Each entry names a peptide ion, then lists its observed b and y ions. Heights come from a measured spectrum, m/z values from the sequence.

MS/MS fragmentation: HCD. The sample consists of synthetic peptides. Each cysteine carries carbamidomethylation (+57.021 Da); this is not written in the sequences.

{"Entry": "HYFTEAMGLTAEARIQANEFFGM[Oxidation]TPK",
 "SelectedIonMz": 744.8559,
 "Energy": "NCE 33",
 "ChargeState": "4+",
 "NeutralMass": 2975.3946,
 "peak_list": [[147.113,0.475,"y(1)"],[244.166,0.773,"y(2)"],[301.130,0.471,"b(2)"],[345.213,0.188,"y(3)"],[448.198,0.101,"b(3)"],[469.197,0.089,"b(8)^2"],[549.270,0.445,"y(5)"],[576.263,0.101,"b(10)^2"],[678.288,0.352,"b(5)"],[696.339,0.430,"y(6)"],[749.325,1.000,"b(6)"],[813.409,0.181,"y(14)^2"],[843.407,0.300,"y(7)"],[877.930,0.376,"y(15)^2"],[880.366,0.191,"b(7)"],[910.443,0.083,"b(16)^2"],[913.449,0.511,"y(16)^2"],[937.387,0.972,"b(8)"],[963.973,0.504,"y(17)^2"],[1020.515,0.124,"y(18)^2"],[1049.025,0.193,"y(19)^2"],[1157.530,0.100,"y(10)"]]}

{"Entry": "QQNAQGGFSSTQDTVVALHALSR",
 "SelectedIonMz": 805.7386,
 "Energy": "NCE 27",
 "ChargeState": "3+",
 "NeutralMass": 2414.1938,
 "peak_list": [[175.119,0.094,"y(1)"],[257.124,0.229,"b(2)"],[262.151,0.081,"y(2)"],[371.167,0.077,"b(3)"],[375.235,0.064,"y(3)"],[384.230,0.098,"y(7)^2"],[433.764,0.158,"y(8)^2"],[442.204,0.122,"b(4)"],[446.272,0.178,"y(4)"],[533.822,0.076,"y(10)^2"],[570.263,0.051,"b(5)"],[583.331,0.353,"y(5)"],[655.365,0.047,"y(12)^2"],[705.889,0.055,"y(13)^2"],[749.405,0.128,"y(14)^2"],[767.452,0.375,"y(7)"],[792.921,0.352,"y(15)^2"],[866.521,0.426,"y(8)"],[894.966,0.245,"y(17)^2"],[923.476,1.000,"y(18)^2"],[965.589,0.131,"y(9)"],[987.506,0.302,"y(19)^2"],[1023.024,0.145,"y(20)^2"],[1066.637,0.082,"y(10)"],[1080.046,0.289,"y(21)^2"],[1181.664,0.132,"y(11)"],[1309.722,0.058,"y(12)"]]}

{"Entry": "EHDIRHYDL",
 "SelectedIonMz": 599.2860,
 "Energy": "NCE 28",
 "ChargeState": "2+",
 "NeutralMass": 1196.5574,
 "peak_list": [[132.102,0.032,"y(1)"],[247.129,0.064,"y(2)"],[267.109,0.521,"b(2)"],[382.136,0.186,"b(3)"],[394.694,0.127,"b(6)^2"],[410.192,0.050,"y(3)"],[476.225,0.225,"b(7)^2"],[533.739,1.000,"b(8)^2"],[534.765,0.734,"y(8)^2"],[547.251,0.096,"y(4)"],[651.321,0.103,"b(5)"],[703.352,0.264,"y(5)"],[788.380,0.254,"b(6)"],[816.436,0.393,"y(6)"],[931.463,0.957,"y(7)"],[951.443,0.030,"b(7)"]]}

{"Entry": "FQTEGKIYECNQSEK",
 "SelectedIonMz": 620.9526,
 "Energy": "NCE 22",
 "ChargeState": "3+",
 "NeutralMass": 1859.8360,
 "peak_list": [[147.113,0.012,"y(1)"],[276.134,0.190,"b(2)"],[377.182,0.013,"b(3)"],[491.246,0.008,"y(4)"],[529.216,0.009,"y(8)^2"],[605.289,0.009,"y(5)"],[678.317,0.072,"y(11)^2"],[742.838,0.089,"y(12)^2"],[765.320,0.011,"y(6)"],[793.351,1.000,"b(13)^2"],[793.362,1.000,"y(13)^2"],[857.391,0.050,"y(14)^2"],[894.362,0.014,"y(7)"],[1057.426,0.014,"y(8)"]]}

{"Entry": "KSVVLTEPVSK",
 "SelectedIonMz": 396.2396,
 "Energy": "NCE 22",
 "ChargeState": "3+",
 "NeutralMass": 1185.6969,
 "peak_list": [[147.113,0.055,"y(1)"],[215.637,0.378,"y(4)^2"],[216.134,0.078,"b(2)"],[234.145,0.224,"y(2)"],[314.705,0.036,"b(6)^2"],[315.203,0.084,"b(3)"],[330.682,0.066,"y(6)^2"],[333.213,0.049,"y(3)"],[379.226,0.010,"b(7)^2"],[387.224,0.036,"y(7)^2"],[414.271,0.651,"b(4)"],[427.753,0.010,"b(8)^2"],[430.266,1.000,"y(4)"],[520.803,0.011,"b(10)^2"],[527.355,0.343,"b(5)"],[559.309,0.200,"y(5)"],[628.403,0.144,"b(6)"],[660.356,0.475,"y(6)"],[757.445,0.087,"b(7)"],[773.440,0.052,"y(7)"],[854.498,0.013,"b(8)"]]}